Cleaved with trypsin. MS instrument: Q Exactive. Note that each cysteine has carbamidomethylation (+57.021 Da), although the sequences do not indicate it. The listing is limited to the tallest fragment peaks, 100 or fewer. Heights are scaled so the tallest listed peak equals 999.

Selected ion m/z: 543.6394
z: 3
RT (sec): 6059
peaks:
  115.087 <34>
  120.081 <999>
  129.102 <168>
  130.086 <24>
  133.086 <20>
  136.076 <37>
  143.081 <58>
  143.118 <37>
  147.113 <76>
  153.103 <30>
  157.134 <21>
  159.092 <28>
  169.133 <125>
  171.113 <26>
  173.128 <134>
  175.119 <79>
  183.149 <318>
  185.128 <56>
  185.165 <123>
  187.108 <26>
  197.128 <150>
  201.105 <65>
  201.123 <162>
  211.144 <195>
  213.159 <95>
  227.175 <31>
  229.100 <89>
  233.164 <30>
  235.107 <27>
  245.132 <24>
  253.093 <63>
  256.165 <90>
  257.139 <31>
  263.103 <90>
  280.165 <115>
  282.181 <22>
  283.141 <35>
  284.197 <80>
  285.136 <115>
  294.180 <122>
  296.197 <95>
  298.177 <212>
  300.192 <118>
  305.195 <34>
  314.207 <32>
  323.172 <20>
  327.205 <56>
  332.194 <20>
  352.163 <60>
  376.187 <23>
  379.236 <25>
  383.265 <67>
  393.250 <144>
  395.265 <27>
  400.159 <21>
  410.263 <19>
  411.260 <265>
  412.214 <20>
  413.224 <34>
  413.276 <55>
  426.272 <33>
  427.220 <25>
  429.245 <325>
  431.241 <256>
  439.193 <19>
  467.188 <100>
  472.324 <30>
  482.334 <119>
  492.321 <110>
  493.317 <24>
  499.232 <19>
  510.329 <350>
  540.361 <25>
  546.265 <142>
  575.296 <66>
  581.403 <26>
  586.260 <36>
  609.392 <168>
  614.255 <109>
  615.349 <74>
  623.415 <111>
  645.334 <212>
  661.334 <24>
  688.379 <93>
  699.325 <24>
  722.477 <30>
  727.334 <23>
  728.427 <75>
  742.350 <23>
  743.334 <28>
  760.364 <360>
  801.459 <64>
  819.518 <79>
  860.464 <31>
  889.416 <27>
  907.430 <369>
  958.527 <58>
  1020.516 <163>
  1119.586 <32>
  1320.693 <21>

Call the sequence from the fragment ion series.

The precursor at m/z 543.6394, charge 3+, has a neutral mass of 1627.896 Da.

y ions: C-terminus first, starting mass water plus a proton (19.018):
y1 147.113: +128.095 = K
y2 294.180: +147.067 = F
y3 431.241: +137.061 = H
y4 546.265: +115.024 = D
y5 645.334: +99.069 = V
y6 760.364: +115.030 = D
y7 907.430: +147.066 = F
y8 1020.516: +113.086 = L/I
y9 1119.586: +99.070 = V
The gap from the last y ion to the whole peptide (MH+) is 509.32, which corresponds to an unassigned stretch

Beginning at a proton (1.007), read the b ions from the N-terminus:
b2 197.128: +196.121 = a gap that fits P + V (order open)
b(n) 510.329: +313.201 = an unassigned stretch
b(n) 609.392: +99.063 = V
b(n) 722.477: +113.085 = L/I

Combined: [gap 196.121][gap 313.201]VLFDVDHFK. These steps give only the mass of each gap. Mass does not tell L from I, so L stands for either.

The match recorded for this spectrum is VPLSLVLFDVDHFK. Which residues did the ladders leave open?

196.121 Da is VP, whose residues add up to 196.121.
313.201 Da is LSL, whose residues add up to 313.200.
Calculated mass 1627.897 Da; observed 1627.896 Da.

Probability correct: 99%
Peaks accounted for:
imm F: 120.081
y_7: 907.430
y_6: 760.364
b_5: 510.329
int. PL-CO: 183.149
int. PLSL: 411.260
y_3: 431.241
int. PLS: 298.177
y_5: 645.334
int. PL: 211.144
b_6: 609.392
y_1-H2O: 129.102
y_8: 1020.516
int. LS: 201.123
b_2: 197.128
y_4: 546.265
int. LS-CO: 173.128
a_2: 169.133
int. LV-CO: 185.165
y_2: 294.180
a_5: 482.334
int. SLV: 300.192
int. HF: 285.136
int. PLS-H2O: 280.165
int. PLSLVL: 623.415
b_5-H2O: 492.321
int. DVDH: 467.188
int. LV: 213.159
int. LSL-H2O: 296.197
int. FD: 263.103
y_1: 147.113
int. DH: 253.093
int. VDH: 352.163
int. LSLV: 413.276
y_9: 1119.586
int. LSL: 314.207
int. HF-CO: 257.139
b_7: 722.477
y_6-NH3: 743.334
y_7-H2O: 889.416
int. FD-CO: 235.107
a_6: 581.403
b_4-H2O: 379.236
y_1-NH3: 130.086
int. LFD: 376.187
y_6-H2O: 742.350
int. SLV-H2O: 282.181
int. DHF: 400.159
y_5^2: 323.172
int. VDHF: 499.232
Likely interfering peptide: AALAVLMPMLSVPGQK (3+, m/z 542.64): b_2 143.081, b_3 256.165, b_4 327.205, y_3 332.194, b_5 426.272, y_4 429.245, y_6 615.349, y_7 728.427